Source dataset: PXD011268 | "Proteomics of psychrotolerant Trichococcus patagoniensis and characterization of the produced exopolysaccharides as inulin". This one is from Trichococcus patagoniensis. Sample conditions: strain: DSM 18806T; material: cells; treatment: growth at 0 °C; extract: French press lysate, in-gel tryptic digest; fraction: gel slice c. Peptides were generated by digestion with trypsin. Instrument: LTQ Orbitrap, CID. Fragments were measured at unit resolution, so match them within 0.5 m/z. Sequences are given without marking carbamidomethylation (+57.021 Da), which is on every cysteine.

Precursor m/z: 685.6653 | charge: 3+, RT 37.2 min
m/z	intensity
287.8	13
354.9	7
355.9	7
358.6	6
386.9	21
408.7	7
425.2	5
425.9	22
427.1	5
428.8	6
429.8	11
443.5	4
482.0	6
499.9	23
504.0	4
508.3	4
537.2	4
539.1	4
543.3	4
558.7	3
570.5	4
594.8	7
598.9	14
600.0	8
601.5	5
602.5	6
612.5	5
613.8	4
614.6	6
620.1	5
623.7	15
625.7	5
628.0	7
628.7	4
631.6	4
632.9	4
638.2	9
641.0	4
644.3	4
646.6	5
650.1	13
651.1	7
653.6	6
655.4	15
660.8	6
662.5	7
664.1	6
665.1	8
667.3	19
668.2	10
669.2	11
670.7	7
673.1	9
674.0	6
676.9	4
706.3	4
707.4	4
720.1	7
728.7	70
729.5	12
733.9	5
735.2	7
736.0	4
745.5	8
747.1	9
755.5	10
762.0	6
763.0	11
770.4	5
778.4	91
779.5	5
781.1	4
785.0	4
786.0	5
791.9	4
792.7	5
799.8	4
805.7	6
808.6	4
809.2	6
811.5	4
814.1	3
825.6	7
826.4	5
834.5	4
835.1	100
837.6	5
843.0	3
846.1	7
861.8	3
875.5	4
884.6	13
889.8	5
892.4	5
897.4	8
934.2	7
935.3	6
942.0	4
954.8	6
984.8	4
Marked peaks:
  655.4 y11++
  728.7 y12++ +F
  778.4 y13++ +V
  835.1 y14++ +L
  884.6 y15++ +V
  287.8 b3 +DGD
  386.9 b4 +V
  499.9 b5 +L
  598.9 b6 +V
  623.7 b11++
Possible peptides:
  DGDVLVFENTRFEDVDGK: 0.99
Molecular formula: C89H135N23O33 | Precursor error: +7.2 ppm | Matched intensity: 40% | Bonds covered: 6 of 17 | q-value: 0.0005 | From protein: Phosphoglycerate kinase (pgk, A0A2T5IN96) | Order taken from the database: D1-D3, E8-R11, F12-K18